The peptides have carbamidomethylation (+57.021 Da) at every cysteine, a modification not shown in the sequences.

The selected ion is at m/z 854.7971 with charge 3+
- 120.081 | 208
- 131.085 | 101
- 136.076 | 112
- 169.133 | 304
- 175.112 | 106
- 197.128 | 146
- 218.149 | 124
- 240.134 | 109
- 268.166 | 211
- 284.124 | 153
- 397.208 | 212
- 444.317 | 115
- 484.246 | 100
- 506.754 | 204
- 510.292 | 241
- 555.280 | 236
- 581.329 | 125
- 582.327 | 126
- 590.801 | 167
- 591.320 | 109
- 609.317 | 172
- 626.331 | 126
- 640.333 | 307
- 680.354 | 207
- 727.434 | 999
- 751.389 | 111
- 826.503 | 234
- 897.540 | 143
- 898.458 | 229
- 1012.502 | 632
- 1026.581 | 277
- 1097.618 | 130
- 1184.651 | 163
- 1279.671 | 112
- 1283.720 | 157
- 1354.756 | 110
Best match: not identified
Observed mass: 2561.369 Da

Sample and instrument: Experimental condition: material: biological traces on historical clothing; extract: SDS-PAGE single band, trypsin digest. The digest was prepared with trypsin. MS/MS acquired on Orbitrap Astral.